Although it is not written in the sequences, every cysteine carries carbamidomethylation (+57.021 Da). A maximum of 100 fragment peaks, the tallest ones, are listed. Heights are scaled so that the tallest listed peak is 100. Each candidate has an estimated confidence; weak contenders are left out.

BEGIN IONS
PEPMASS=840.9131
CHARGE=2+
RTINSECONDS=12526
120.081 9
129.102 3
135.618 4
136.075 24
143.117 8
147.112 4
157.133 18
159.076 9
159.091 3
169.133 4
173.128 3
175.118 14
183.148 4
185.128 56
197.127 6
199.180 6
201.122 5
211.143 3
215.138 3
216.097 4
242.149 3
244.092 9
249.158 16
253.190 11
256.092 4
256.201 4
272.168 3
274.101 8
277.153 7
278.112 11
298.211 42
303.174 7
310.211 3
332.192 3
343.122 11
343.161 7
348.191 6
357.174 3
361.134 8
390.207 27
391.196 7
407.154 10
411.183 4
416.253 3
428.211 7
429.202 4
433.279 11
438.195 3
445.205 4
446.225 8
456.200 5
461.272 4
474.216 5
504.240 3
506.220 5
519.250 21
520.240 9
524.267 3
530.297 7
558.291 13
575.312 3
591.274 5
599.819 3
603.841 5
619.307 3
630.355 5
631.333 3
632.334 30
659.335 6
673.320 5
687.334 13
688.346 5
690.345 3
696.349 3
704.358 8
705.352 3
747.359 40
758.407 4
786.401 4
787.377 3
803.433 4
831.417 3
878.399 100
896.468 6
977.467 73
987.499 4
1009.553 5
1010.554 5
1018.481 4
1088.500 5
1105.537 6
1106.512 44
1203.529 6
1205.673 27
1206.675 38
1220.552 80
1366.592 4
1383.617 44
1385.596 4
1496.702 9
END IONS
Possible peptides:
  LALYNEVMDLESQR [99%]
Elemental formula: C72H117N19O25S
Precursor mass error: -4.3 ppm
Backbone bonds with an ion: 12 of 13
Specificity: one end was not made by the enzyme
Order not shown by the fragments: L1-A2
Fragment assignments: 136.08 (immonium Y); 157.13 (a2); 175.12 (y1); 185.13 (b2); 216.10 (internal SQ); 244.09 (internal NE); 249.16 (internal LY-CO); 277.15 (internal LY); 278.11 (internal YN); 298.21 (b3); 303.17 (y2); 343.16 (internal NEV); 348.19 (internal ALY); 390.21 (y3); 391.20 (internal LYN); 407.15 (internal YNE); 433.28 (a4); 461.27 (b4); 506.22 (internal YNEV); 519.25 (y4); 520.24 (internal LYNE); 558.29 (b5-NH3); 575.31 (b5); 632.33 (y5); 687.33 (b6-NH3); 704.36 (b6); 747.36 (y6); 786.40 (b7-NH3); 803.43 (b7); 878.40 (y7); 977.47 (y8); 1088.50 (y9-H2O); 1106.51 (y9); 1203.53 (y10-NH3); 1220.55 (y10); 1366.59 (y11-NH3); 1383.62 (y11); 1496.70 (y12)

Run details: Sample details: organism: Synechococcus; treatment: cyanophage infection. Proteolysis was carried out with trypsin. Tandem mass spectra were obtained on Q Exactive by means of HCD fragmentation.